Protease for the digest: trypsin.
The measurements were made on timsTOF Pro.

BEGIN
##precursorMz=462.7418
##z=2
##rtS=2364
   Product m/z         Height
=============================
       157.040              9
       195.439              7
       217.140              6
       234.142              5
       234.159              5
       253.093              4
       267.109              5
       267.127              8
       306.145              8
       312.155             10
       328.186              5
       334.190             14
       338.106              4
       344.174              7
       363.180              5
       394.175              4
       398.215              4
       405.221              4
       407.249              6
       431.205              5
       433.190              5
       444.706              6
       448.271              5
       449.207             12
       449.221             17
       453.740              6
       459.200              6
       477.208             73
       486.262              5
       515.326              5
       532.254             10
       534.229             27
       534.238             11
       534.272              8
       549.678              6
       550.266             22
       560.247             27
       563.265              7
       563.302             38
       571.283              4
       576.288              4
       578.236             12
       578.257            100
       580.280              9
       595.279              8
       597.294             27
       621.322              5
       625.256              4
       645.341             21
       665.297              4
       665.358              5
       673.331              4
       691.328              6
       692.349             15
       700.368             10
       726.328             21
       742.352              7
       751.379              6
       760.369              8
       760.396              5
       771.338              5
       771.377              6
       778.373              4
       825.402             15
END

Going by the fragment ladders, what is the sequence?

The neutral mass of the precursor (m/z 462.7418, 2+) is 923.469 Da.

The y ladder begins at 19.018 (water plus a proton) and is read from the C-terminus:
y2 234.142: +215.124 = a mass that would fit K + S
y4 448.271: +214.129 = a mass that would fit L/I + T
y5 563.302: +115.031 = D
y6 700.368: +137.066 = H
Whole peptide (MH+) minus the last y ion: 224.11 = a mass that would fit H + S

From the N-terminus, the b series, with one proton (1.007) as its origin:
b(n) 477.208: +476.201 = an unresolved gap
b(n) 578.257: +101.049 = T
b(n) 691.328: +113.071 = L/I
b(n) 778.373: +87.045 = S
From: last b ion; to: whole peptide (MH+ - H2O); difference: 128.09 = K

Putting the steps together: [224.11 Da]HDTLSK. This is not a full sequence. L is written for L/I.

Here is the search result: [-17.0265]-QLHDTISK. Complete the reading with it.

The gap of 224.11 is [-17.0265]-QL, calculated 224.116.
Its calculated mass is 923.471 Da, and the precursor gives 923.469.

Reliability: 99%
Annotated peaks:
578.257 → b5
477.208 → b4
563.302 → y5
560.247 → b5-H2O
334.190 → a3
700.368 → y6
760.369 → b7-H2O
344.174 → b3-H2O
691.328 → b6
453.740 → p-H2O²⁺
459.200 → b4-H2O
234.142 → y2
448.271 → y4
778.373 → b7
673.331 → b6-H2O
253.093 → int HD
398.215 → y7-H2O²⁺